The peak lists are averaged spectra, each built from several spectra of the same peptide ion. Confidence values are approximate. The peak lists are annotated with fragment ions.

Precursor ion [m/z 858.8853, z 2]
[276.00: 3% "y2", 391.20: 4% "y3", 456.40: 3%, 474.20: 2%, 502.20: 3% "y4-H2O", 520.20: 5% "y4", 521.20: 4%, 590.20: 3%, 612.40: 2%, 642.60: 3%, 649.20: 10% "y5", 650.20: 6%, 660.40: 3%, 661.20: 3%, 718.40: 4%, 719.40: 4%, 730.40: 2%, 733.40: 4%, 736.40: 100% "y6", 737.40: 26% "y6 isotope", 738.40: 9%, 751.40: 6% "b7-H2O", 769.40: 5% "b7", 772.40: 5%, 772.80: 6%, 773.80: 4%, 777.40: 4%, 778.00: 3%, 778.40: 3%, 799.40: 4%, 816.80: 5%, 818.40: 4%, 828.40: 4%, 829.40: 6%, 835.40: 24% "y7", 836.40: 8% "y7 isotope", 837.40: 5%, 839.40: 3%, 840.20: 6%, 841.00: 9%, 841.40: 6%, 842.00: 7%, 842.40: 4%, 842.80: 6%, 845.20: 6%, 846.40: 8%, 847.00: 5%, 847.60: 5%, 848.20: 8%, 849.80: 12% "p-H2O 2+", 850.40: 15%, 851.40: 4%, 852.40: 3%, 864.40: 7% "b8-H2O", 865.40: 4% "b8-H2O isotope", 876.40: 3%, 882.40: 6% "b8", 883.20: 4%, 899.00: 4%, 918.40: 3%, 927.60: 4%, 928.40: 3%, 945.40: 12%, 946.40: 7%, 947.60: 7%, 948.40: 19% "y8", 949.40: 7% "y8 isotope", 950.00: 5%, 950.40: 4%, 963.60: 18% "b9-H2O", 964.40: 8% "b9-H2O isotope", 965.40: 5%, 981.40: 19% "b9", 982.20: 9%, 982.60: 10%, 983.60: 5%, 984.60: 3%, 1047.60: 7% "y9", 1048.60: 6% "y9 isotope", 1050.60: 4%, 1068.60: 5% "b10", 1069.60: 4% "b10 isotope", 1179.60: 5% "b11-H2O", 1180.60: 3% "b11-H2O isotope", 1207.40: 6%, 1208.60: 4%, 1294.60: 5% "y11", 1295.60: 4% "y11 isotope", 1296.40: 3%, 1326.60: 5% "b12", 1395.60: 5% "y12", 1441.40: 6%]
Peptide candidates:
- SSFTSC(+57.02)VLVSEEDEK | 99%
Molecular formula: C71H113N17O30S | Monoisotopic mass: 1715.7560 Da | Matched intensity: 52% | Bonds covered: 10 of 14 | Residues whose order the peaks leave open: S1-F3, S5-C6, E14-K15

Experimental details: Taxon: Danio rerio. For these spectra the fragmentation method was CID. Fragment m/z values are accurate only to about 0.5.